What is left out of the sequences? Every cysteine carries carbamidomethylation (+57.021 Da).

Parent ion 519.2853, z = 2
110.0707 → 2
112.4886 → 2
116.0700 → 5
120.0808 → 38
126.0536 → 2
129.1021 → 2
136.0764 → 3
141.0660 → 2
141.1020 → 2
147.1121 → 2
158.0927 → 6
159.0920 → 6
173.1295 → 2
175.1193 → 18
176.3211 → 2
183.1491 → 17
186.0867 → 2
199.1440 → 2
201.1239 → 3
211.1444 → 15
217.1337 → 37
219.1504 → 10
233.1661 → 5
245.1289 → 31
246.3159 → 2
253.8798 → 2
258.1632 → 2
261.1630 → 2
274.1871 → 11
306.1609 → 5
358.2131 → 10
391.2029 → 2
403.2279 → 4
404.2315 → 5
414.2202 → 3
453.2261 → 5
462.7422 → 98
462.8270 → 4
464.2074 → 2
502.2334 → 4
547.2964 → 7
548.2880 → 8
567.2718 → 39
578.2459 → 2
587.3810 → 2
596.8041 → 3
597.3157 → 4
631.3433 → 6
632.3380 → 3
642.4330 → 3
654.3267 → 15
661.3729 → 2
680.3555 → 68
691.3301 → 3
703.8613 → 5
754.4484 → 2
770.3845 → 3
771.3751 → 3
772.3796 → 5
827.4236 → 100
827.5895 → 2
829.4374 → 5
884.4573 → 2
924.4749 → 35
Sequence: LPFINFMR, 0.99
Modifications: none; Calculated monoisotopic mass: 1036.5528 Da; Error: +3.1 ppm; Backbone bonds with an ion: 7 of 7; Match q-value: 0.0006; Source protein: Arylsulfatase K (Arsk, Q9D2L1); Protein positions: 57-64; Protein's organism: Mus musculus; Precursor neutral mass: 1036.556 Da; Order not shown by the fragments: none
Ions assigned: 120.0808 Imm-F, 158.0927 y1-NH3, 175.1193 y1, 183.1491 a2, 211.1444 b2, 217.1337 int PF-CO, 245.1289 int PF, 306.1609 y2, 358.2131 b3, 414.2202 y6²⁺, 453.2261 y3, 462.7422 y7²⁺, 567.2718 y4, 680.3555 y5, 827.4236 y6, 924.4749 y7

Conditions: Sampled organism(s): Mus musculus. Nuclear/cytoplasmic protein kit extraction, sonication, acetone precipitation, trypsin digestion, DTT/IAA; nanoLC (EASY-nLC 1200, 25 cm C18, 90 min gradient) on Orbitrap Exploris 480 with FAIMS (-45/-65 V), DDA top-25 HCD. Sample conditions: material: primary myoblasts; genotype: floxed control (Tnf flox); time: 2 days differentiation; extract: cytoplasmic protein fraction. Enzymatic digestion was performed using trypsin. Data were collected with HCD fragmentation on Orbitrap Exploris 480.